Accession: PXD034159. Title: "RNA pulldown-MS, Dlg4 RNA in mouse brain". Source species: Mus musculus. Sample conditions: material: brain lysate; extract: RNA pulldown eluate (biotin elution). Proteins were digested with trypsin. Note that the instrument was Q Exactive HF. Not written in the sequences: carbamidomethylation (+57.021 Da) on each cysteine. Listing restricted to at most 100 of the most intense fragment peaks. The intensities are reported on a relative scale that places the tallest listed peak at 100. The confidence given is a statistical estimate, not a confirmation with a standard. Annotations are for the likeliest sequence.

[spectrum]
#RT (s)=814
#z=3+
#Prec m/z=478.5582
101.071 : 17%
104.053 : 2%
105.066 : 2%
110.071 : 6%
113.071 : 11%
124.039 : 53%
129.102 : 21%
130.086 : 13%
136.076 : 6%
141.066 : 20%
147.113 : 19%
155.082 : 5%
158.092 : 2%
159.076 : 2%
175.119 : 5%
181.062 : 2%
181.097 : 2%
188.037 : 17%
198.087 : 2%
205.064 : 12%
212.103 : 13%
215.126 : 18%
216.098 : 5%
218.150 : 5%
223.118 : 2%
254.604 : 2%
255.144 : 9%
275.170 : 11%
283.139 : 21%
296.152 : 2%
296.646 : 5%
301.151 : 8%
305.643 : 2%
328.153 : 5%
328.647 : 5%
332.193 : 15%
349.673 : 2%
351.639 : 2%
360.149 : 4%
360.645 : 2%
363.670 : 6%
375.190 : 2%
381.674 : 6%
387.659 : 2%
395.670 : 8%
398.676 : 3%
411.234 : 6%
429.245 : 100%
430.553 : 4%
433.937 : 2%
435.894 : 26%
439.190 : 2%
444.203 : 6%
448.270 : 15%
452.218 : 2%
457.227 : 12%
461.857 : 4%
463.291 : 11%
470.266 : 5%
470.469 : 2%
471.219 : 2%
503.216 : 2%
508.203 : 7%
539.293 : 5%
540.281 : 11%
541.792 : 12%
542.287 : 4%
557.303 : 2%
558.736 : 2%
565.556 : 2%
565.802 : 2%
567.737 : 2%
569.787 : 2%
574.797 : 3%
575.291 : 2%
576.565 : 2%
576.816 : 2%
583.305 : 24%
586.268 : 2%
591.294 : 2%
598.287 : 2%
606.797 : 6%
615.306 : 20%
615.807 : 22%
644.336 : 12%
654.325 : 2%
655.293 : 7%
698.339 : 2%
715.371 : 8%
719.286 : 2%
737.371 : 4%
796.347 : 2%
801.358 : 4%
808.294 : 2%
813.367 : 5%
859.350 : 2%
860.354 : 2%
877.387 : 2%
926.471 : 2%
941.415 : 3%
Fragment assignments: y1 +K at 147.11; y2 +A at 218.15; y3 +G at 275.17; y4 +G at 332.19; y5 +P at 429.25; y5^2 at 215.13; y6 +Q at 557.30; y7 +S at 644.34; y8 +A at 715.37; y10 +PN at 926.47; y11^2 +R at 541.79; y12^2 +M[Oxidation] at 615.31; b2 +GM[Oxidation] at 205.06; b4 +M[Oxidation]R at 508.20; b4^2 at 254.60; b6^2 +PN at 360.15; b7^2 +A at 395.67; b8^2 +S at 439.19; b9^2 +Q at 503.22; y1-H2O at 129.10; y1-NH3 at 130.09; y6-NH3 at 540.28; y8-NH3 at 698.34; y8-NH3^2 at 349.67; y12-CH4SO^2 at 583.31; y12-NH3^2 at 606.80; b2-CH4SO at 141.07; b4-CH4SO at 444.20; b6-CH4SO at 655.29; b6-NH3^2 at 351.64; b8-CH4SO at 813.37; b8-H2O at 859.35; precursor-CH4SO^3 at 457.23; internal PGG at 212.10; internal PNA at 283.14; Imm-Q at 101.07; Imm-M at 104.05; y12^2 M+1 at 615.81; b8-H2O M+1 at 860.35
ID: GM[Oxidation]M[Oxidation]RPNASQPGGAK
Match probability: 99%
Competing matches: none close
Modifications: oxidation on M2 and oxidation on M3
Formula: C56H96N20O20S2
Theoretical neutral mass: 1432.6551 Da
Mass error: -1.6 ppm
Share of listed intensity explained: 60%
Bonds covered: 11 of 13
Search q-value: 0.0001
Source protein: IQ motif and SEC7 domain-containing protein 2 (Iqsec2, Q5DU25)
Residues: 1090-1103
Measured neutral mass: 1432.653 Da
Stretches of unproven order: G1-M2, P5-N6